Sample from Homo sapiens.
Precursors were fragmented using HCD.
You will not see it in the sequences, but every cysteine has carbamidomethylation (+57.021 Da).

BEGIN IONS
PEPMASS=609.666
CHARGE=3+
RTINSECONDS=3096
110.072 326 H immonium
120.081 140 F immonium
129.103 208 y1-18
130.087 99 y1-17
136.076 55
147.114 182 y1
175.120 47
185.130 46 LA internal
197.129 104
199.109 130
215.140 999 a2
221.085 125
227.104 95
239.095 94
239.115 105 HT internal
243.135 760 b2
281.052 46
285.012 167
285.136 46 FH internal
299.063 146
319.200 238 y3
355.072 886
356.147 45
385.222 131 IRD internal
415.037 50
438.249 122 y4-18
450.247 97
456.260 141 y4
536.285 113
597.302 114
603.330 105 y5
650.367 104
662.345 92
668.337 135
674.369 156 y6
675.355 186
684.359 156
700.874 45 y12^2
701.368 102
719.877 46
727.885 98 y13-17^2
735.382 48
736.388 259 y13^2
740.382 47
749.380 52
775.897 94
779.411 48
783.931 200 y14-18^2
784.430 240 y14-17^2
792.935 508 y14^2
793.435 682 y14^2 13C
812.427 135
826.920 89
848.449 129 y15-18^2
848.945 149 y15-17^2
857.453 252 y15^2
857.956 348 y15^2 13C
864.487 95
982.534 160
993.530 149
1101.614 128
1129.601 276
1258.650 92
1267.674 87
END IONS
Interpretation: IELANIRDEVAFHTAK (almost certain)
PTMs: none | Formula: C81H131N23O25 | Calculated mass: 1825.9686 Da | Intensity explained: 59% | Cleavages seen: 9 of 15 | From protein: Microtubule-associated tumor suppressor candidate 2 (MTUS2, Q5JR59) | Location: 1052-1067 | Taxon: Homo sapiens | Observed mass: 1825.976 Da | Order taken from the database: N5-V10, T14-A15